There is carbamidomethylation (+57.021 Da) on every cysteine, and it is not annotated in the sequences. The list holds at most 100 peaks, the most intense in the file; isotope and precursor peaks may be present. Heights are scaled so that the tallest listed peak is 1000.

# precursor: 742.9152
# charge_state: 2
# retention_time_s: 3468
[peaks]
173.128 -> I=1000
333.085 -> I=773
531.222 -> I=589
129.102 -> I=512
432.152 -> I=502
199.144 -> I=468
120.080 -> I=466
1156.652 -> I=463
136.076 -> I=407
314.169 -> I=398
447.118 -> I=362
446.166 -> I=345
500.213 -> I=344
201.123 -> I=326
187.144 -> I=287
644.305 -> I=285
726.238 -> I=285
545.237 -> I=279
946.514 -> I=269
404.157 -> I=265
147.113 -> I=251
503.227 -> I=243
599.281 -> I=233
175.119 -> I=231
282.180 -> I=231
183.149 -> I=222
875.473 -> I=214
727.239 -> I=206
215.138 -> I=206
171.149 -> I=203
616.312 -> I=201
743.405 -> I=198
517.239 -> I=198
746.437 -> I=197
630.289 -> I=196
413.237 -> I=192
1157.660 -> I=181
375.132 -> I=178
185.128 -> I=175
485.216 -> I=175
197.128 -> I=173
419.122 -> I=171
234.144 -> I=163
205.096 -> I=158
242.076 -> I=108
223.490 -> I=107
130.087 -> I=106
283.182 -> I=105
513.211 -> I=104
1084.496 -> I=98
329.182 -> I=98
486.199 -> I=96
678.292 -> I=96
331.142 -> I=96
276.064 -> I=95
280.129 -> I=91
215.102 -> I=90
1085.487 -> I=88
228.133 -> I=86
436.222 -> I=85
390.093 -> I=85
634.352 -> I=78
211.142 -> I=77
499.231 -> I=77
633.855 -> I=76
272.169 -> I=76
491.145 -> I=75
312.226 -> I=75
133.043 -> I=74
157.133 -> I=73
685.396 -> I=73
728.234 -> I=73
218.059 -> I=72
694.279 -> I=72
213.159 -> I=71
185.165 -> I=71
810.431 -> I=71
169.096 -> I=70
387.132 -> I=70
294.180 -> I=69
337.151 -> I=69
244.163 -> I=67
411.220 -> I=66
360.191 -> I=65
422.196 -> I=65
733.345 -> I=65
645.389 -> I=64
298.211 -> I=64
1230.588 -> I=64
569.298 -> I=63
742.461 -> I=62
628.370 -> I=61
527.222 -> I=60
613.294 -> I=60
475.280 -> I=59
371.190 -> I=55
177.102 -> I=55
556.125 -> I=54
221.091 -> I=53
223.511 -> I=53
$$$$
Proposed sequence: TVQPLAETGLQLSK (confidence 0.99)
Modifications: none; Molecular formula: C65H113N17O22; Mass error: -5.9 ppm; Species: Mus musculus; Precursor neutral mass: 1483.816 Da
Peaks accounted for:
- 147.11: y1
- 234.14: y2
- 475.28: y4
- 645.39: y6
- 746.44: y7
- 875.47: y8
- 946.51: y9
- 1156.65: y11
- 201.12: b2
- 329.18: b3
- 129.10: y1-H2O
- 130.09: y1-NH3
- 628.37: y6-NH3
- 633.86: y12-H2O^2
- 634.35: y12-NH3^2
- 173.13: a2
- 282.18: internal-PLA
- 314.17: internal-LAE
- 411.22: internal-PLAE
- 283.18: internal-PLA M+1
- 1157.66: y11 M+1

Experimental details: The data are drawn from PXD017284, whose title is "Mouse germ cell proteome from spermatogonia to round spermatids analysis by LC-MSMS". The sample was sourced from Mus musculus. Experimental condition: material: male germ cells; fraction: fraction 3. Digestion protease: trypsin. For these measurements the instrument was Q Exactive HF and fragmentation was done by HCD.